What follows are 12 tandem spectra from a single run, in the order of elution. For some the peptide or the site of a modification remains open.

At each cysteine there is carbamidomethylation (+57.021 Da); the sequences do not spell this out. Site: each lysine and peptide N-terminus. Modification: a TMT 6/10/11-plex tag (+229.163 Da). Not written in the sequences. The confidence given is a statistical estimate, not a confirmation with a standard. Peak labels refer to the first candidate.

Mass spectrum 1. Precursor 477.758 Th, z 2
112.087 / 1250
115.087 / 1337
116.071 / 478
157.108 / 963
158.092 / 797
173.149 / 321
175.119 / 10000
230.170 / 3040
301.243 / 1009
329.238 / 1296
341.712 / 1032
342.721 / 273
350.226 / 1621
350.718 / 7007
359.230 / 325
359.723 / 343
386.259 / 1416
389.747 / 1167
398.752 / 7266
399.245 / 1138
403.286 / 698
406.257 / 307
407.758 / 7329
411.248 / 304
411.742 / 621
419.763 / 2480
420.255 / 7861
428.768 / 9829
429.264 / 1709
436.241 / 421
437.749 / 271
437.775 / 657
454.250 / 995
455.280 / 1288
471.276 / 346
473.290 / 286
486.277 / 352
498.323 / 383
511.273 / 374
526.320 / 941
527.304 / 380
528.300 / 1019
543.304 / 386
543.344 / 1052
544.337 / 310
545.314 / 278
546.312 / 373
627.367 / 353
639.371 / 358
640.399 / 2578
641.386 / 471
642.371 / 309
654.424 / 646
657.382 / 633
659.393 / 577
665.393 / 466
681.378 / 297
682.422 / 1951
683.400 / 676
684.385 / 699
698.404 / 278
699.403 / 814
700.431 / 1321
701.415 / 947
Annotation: none
Peptide call: none found
Observed mass: 953.501 Da

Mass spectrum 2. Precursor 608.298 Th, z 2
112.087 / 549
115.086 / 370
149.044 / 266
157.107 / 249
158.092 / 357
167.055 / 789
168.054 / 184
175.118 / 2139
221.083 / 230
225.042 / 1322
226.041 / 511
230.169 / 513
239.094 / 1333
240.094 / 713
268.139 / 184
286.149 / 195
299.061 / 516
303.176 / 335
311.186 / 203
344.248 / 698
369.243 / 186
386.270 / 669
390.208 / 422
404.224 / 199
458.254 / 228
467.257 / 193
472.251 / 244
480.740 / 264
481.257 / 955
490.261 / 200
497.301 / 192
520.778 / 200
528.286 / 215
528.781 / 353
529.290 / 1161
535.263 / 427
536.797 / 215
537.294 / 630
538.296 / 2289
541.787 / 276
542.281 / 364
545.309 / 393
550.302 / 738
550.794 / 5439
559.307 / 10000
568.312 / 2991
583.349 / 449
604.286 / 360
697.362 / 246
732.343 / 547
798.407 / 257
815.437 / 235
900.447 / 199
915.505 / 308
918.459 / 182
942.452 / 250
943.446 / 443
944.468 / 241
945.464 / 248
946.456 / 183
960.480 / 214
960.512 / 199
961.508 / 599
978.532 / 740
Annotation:
immonium R-NH3	112.087
y1-H2O	157.107
y1-NH3	158.092
y1	175.118
whole tag	230.169
y2-NH3	286.149
y2	303.176
b1	386.270
y3	404.224
b6-H3PO4++	472.251
b2-NH3	497.301
y4	535.263
parent-H3PO4++	559.307
b3-H3PO4	583.349
y5-H3PO4	604.286
y6-H3PO4	732.343
b5-H3PO4	815.437
Peptide call: RQS[Phospho]MTQR, confident, 98%
Taxon: Chlamydomonas reinhardtii
Observed mass: 1214.581 Da

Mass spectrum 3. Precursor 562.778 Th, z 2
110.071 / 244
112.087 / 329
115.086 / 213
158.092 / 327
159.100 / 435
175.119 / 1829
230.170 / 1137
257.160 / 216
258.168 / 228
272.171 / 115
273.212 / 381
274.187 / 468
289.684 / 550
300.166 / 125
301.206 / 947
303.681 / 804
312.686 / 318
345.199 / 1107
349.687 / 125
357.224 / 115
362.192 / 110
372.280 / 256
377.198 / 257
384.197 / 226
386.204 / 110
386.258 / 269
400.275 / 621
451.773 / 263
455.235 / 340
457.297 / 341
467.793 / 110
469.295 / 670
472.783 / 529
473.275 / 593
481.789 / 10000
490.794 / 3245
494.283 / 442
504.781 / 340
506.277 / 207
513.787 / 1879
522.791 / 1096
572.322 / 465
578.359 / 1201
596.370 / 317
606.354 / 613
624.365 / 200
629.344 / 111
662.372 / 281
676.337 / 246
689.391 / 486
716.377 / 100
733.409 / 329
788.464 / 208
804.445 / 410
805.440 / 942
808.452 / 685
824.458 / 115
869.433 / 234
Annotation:
immonium H	110.071
immonium R-NH3	112.087
y1-NH3	158.092
y1	175.119
whole tag	230.170
y2-NH3	257.160
a1	273.212
y2	274.187
b1	301.206
b4-H3PO4++	303.681
y3-CH4SO	357.224
a2	372.280
b5-H3PO4++	377.198
b2	400.275
b3-H3PO4	469.295
y4-CH4SO	494.283
parent-H3PO4++	513.787
b4-H3PO4	606.354
Peptide call: AVS[Phospho]HM[Oxidation]VR, probable, 95%
Taxon: Chlamydomonas reinhardtii
Observed mass: 1123.541 Da

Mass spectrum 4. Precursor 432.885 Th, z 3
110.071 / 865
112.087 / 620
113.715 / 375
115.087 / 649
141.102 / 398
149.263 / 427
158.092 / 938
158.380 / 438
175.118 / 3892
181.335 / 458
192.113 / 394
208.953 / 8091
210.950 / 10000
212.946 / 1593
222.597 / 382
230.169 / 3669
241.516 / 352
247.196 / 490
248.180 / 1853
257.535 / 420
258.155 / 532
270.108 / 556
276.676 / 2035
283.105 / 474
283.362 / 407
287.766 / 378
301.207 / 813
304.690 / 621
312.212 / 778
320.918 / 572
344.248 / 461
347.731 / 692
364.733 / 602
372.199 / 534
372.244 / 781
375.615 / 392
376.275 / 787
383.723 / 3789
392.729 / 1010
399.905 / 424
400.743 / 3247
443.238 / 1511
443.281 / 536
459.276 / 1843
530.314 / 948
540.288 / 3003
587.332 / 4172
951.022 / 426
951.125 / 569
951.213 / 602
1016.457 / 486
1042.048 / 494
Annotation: none
Peptide call: not identified
Observed mass: 1295.633 Da

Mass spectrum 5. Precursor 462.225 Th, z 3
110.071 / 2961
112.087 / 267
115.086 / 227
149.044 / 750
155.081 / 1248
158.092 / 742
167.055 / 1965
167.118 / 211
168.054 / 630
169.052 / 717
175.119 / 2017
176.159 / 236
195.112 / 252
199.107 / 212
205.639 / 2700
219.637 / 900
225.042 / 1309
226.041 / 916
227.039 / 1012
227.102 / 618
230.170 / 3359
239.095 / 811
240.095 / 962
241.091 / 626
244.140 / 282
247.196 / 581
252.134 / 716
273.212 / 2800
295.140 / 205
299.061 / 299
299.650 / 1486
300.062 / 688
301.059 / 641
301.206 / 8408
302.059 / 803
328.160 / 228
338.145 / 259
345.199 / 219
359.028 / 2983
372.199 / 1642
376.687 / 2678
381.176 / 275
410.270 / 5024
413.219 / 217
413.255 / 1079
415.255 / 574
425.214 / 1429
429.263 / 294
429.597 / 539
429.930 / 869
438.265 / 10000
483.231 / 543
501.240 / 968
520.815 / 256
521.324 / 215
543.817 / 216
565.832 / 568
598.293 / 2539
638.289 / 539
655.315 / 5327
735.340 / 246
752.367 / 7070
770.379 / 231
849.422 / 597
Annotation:
immonium H	110.071
immonium R-NH3	112.087
int(PG)	155.081
y1-NH3	158.092
int(PP-CO)	167.118
y1	175.119
int(PP)	195.112
int(PE-CO)	199.107
b2++	219.637
int(PE)	227.102
whole tag	230.170
y2-H3PO4	244.140
int(PPG)	252.134
a1	273.212
y5-H3PO4++	299.650
b1	301.206
y6-H3PO4++	328.160
b5++	345.199
y3-H3PO4	372.199
y7-H3PO4++	376.687
int(PGPE)	381.176
a2	410.270
y8-H3PO4++	425.214
b2	438.265
y4-H3PO4	501.240
y5-H3PO4	598.293
y6-H3PO4	655.315
y7-H3PO4	752.367
y8-H3PO4	849.422
Peptide call: AHPPGPEQS[Phospho]R, confident, 99%
Taxon: Chlamydomonas reinhardtii
Observed mass: 1383.653 Da

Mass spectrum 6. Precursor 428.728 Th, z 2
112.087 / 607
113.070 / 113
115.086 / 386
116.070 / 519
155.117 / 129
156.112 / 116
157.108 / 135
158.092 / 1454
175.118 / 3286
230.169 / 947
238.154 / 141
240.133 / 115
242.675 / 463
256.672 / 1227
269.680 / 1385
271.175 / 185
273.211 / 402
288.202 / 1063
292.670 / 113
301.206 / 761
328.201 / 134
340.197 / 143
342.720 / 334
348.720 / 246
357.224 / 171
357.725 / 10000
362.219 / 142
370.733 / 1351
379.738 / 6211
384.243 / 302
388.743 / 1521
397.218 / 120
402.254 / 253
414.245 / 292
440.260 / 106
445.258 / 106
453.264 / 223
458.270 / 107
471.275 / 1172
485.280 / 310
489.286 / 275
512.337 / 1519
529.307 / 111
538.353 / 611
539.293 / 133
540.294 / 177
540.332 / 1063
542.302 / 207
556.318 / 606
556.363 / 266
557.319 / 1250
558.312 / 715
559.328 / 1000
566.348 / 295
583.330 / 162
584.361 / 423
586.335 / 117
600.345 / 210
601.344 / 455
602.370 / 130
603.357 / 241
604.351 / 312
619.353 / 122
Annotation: none
Peptide call: no peptide assigned
Observed mass: 855.441 Da

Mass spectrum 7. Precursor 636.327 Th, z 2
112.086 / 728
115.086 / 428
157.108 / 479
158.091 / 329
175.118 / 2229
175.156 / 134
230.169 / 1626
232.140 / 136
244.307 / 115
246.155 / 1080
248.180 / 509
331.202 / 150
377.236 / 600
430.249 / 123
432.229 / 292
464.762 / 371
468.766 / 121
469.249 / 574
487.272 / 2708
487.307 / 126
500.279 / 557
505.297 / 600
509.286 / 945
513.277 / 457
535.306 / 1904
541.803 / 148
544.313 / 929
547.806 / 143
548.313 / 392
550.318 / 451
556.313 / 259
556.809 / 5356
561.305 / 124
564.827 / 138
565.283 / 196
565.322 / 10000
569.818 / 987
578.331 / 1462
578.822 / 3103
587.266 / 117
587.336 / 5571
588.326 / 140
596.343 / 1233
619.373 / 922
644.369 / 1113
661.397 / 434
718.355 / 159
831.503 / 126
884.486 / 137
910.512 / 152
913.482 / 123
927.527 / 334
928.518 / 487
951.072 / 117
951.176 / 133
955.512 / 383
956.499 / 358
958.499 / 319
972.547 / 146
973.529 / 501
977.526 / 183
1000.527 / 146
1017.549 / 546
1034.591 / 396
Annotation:
immonium R-NH3	112.086
y1-H2O	157.108
y1-NH3	158.091
y1	175.118
whole tag	230.169
y2	246.155
b1	377.236
b5++	430.249
b6-H3PO4++	464.762
b7-H3PO4++	500.279
b2	505.297
y5-H3PO4	513.277
parent-H3PO4++	587.336
b3-NH3	644.369
b3	661.397
b6-H3PO4	928.518
Peptide call: FQRPTS[Phospho]AR, unlikely, 35% / FQRPT[Phospho]SAR, unlikely, 30% / something unlisted, unlikely, 35%
The fragments leave the site open.
Observed mass: 1270.639 Da

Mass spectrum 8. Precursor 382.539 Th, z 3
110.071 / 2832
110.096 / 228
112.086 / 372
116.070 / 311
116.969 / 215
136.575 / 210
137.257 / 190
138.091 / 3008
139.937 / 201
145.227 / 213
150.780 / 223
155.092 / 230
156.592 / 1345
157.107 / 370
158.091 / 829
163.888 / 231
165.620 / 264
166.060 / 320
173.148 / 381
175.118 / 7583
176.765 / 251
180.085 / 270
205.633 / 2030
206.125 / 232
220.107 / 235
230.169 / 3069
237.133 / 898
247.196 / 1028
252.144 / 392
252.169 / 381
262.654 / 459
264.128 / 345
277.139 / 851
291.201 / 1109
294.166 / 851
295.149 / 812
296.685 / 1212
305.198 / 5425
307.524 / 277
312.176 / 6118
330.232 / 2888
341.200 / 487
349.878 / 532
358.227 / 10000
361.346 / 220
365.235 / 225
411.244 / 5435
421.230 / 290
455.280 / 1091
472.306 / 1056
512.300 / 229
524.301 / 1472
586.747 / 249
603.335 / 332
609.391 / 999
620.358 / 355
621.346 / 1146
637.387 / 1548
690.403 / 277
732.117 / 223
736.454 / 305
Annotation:
immonium H	110.071
immonium R-NH3	112.086
y2++	156.592
y1-H2O	157.107
y1-NH3	158.091
y1	175.118
y3++	206.125
whole tag	230.169
int(VH)	237.133
y2-H2O	294.166
y2-NH3	295.149
y2	312.176
a1	330.232
parent-H3PO4+++	349.878
b1	358.227
y3	411.244
b2	455.280
b3-H3PO4	524.301
b4-H3PO4	637.387
y6-H3PO4	690.403
b5-H3PO4	736.454
Peptide call: QPS[Phospho]IVHR, probable, 85% / something unlisted, unlikely, 15%
Taxon: Chlamydomonas reinhardtii
Observed mass: 1144.595 Da

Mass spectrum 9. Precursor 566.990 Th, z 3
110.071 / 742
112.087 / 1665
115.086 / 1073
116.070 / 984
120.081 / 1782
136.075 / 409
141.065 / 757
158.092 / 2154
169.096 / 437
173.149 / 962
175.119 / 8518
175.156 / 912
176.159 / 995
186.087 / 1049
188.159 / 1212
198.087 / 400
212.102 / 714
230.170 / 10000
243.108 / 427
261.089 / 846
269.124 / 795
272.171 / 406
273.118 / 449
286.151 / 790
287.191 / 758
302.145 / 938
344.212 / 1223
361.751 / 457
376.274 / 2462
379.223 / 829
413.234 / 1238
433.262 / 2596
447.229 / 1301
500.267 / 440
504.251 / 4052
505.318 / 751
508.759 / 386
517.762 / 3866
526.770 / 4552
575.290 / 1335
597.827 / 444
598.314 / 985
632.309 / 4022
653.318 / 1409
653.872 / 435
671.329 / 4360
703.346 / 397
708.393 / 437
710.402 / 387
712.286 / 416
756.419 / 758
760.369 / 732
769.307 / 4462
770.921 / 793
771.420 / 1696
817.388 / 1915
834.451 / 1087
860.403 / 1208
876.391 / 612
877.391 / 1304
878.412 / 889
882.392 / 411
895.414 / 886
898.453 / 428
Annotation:
immonium Y	136.075
whole tag	230.170
y1	376.274
b3++	433.262
y2	505.318
b6++	597.827
y7++	653.872
y5	834.451
Peptide call: YKDSNQEK, unlikely, 25% / something unlisted, likely, 75%
Observed mass: 1697.948 Da

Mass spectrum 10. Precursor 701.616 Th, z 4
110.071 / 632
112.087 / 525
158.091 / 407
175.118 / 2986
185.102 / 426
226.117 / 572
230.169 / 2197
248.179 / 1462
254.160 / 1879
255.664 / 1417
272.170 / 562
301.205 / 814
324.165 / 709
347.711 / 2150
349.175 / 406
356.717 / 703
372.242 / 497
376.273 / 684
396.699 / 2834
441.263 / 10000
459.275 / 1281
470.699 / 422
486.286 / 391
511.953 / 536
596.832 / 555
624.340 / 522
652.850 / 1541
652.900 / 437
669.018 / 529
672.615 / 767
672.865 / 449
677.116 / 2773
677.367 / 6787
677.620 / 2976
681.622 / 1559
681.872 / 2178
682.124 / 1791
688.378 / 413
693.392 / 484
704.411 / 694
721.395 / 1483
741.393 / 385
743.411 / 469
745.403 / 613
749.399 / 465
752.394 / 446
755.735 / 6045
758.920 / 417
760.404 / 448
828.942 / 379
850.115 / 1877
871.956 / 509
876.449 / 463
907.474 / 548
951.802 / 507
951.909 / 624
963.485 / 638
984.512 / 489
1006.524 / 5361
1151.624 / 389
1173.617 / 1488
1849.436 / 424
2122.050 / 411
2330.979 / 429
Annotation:
immonium R-NH3	112.087
y1-NH3	158.091
y1	175.118
whole tag	230.169
int(PR)	254.160
b1	301.205
b5-H3PO4++	347.711
b2	372.242
b5++	396.699
b3-H3PO4	441.263
b11-H3PO4++	596.832
parent-H3PO4++++	677.116
parent-H3PO4++++ M+1	677.367
parent-H3PO4++++ M+2	677.620
y23+++	755.735
y18++	871.956
y9	876.449
y19++	907.474
y10	963.485
y21++	1006.524
y12	1173.617
Peptide call: AAS[Phospho]PRPTASAAPSRPLSAATTAASQR, probable, 90%
Taxon: Chlamydomonas reinhardtii
Observed mass: 2802.435 Da

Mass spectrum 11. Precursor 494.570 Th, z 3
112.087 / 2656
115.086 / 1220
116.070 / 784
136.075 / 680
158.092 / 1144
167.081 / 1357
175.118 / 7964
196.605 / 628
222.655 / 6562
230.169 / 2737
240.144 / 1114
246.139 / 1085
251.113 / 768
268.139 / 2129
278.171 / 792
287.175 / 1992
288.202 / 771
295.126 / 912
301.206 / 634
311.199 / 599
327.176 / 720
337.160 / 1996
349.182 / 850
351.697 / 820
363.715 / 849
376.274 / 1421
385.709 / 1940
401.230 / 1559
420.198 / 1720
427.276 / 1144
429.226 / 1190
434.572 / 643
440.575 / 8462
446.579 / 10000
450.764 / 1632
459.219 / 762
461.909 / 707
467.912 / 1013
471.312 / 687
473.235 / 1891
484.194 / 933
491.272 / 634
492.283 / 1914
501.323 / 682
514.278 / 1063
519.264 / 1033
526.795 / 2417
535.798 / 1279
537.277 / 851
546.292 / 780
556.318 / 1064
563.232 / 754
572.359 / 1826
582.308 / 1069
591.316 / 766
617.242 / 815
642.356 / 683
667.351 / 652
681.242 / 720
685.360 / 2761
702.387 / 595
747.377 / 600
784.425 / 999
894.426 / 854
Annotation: none
Peptide call: unassigned
Observed mass: 1480.688 Da

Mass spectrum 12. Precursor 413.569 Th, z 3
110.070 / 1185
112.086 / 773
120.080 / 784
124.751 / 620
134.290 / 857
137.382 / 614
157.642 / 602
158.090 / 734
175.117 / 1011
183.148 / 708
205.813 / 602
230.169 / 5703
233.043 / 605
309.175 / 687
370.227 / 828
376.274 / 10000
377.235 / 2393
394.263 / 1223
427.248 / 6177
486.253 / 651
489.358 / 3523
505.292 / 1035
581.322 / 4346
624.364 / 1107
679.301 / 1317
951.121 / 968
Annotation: none
Peptide call: not identified
Observed mass: 1237.685 Da

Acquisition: The sample was obtained from Chlamydomonas reinhardtii. The study asks how the kinase CDKL5 (LF5) is activated by LF2 and how its loss changes cilia in Chlamydomonas. Purified flagella from wild type and lf5 mutant cells, along with CDKL5 mutant and rescued strains, were compared by TMT-labelled proteomics and phosphoproteomics. Each run holds a TMT mix of several strains. Digestion of the proteins employed trypsin. Ion dissociation was performed by HCD.